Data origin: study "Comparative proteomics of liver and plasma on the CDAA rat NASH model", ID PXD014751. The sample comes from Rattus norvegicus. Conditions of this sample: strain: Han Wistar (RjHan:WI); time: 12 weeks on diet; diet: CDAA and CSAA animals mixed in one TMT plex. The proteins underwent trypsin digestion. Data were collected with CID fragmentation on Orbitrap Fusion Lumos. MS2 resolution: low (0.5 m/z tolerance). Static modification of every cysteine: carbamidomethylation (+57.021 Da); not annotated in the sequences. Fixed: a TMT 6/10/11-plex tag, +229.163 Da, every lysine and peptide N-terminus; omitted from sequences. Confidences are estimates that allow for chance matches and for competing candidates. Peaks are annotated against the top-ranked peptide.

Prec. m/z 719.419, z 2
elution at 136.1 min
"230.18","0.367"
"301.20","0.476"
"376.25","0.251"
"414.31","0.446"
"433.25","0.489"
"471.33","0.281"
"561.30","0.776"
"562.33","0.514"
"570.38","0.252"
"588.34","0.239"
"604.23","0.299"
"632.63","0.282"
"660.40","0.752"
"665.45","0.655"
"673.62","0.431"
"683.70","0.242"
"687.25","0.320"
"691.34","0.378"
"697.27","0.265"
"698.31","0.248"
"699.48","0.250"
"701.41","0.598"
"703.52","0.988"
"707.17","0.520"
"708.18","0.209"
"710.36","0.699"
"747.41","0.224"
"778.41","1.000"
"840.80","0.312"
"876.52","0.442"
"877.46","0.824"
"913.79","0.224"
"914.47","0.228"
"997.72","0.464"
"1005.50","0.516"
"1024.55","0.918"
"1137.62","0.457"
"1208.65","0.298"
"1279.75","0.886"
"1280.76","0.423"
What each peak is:
376.25  y1
433.25  y2
562.33  y3
691.34  y4
778.41  y5
877.46  y6
1024.55  y7
1137.62  y8
301.20  b1
414.31  b2
561.30  b3
660.40  b4
747.41  b5
876.52  b6
1005.50  b7
710.36  parent-H2O++
Suggested sequence: ALFVSEEGK, very high, 99%
Mods: only the fixed ones; Intensity explained: 50%; Backbone bonds with an ion: 8 of 8; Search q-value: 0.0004